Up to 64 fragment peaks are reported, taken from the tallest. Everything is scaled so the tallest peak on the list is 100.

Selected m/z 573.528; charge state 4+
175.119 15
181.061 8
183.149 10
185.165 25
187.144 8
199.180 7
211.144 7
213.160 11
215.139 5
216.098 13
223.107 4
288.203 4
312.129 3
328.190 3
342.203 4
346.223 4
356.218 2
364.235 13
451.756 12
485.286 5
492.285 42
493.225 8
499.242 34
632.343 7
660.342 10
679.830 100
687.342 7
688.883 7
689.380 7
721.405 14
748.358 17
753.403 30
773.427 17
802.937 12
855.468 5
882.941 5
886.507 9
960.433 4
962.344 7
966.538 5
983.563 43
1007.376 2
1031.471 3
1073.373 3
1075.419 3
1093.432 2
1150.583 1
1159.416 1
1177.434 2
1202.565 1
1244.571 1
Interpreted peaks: 660.342: y5, 773.427: y6 +I, 886.507: y7 +L, 983.563: y8 +P, 492.285: y8++, 882.941: y15++, 216.098: b2 +SQ, 1007.376: b9, 966.538: y8-NH3, 1177.434: b11-H2O, 312.129: int(SSH), 342.203: int(LID)
Likeliest peptide: SQSSHSYDDSTLPLIDRNQK (prob. 0.90)
PTMs: none
Formula: C95H151N29O37
Intensity explained: 27%
Bond coverage: 7 of 19
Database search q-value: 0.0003
Source protein: Catenin delta-1 (Ctnnd1, P30999)
Protein positions: 859-878
Organism: Mus musculus
Precursor neutral mass: 2290.083 Da

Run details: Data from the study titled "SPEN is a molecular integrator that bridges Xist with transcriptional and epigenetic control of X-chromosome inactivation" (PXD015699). The sample material stems from Mus musculus. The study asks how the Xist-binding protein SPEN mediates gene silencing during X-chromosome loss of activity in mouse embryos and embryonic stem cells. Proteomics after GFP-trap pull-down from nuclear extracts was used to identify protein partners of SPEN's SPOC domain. Conditions of this sample: material: nuclear extract; extract: GFP-trap immunoprecipitate. Proteolytic enzyme: trypsin. MS/MS on Q Exactive HF-X, fragmentation by HCD.